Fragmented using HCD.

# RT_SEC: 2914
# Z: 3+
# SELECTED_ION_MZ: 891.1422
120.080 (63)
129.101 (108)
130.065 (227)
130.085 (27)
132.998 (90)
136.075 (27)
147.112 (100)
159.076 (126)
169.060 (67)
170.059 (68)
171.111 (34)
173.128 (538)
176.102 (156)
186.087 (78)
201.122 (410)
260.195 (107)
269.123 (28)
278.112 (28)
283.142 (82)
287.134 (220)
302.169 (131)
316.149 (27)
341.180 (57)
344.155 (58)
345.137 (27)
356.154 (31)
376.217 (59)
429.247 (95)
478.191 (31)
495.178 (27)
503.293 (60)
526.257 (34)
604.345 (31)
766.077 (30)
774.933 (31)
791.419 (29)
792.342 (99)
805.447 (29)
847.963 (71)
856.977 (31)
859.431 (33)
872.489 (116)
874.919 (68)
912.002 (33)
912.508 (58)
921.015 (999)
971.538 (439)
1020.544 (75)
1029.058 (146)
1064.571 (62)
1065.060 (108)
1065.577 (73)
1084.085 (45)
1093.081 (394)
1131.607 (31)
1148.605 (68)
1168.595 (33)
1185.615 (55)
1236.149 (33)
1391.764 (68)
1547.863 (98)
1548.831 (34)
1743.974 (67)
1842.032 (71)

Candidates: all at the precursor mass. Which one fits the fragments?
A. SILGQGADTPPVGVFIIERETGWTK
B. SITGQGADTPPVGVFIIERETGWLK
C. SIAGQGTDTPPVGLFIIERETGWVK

Candidate B, SITGQGADTPPVGVFIIERETGWLK.

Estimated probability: 0.99
Peak assignments:
y16++: 921.02
a2: 173.13
y17++: 971.54
b2: 201.12
y20++: 1093.08
TGQ internal: 287.13
y18++: 1029.06
b3: 302.17
TG internal: 159.08
y15++: 872.49
y1-H2O: 129.10
y2: 260.20
y1: 147.11
y13: 1547.86
y3-NH3: 429.25
GQ internal: 186.09
y18-NH3++: 1020.54
y21-NH3++: 1148.61
y11: 1391.76
y15: 1743.97
imm(F): 120.08
y19++: 1064.57
y4: 503.29
y16-NH3++: 912.51
TGQG internal: 344.16
b4-H2O: 341.18
y22++: 1185.62
y20-H2O++: 1084.09
b6-H2O: 526.26
y23++: 1236.15
y16-H2O++: 912.00
y9: 1131.61
y5: 604.35
TGQ-H2O internal: 269.12
y1-NH3: 130.09
GADT internal: 345.14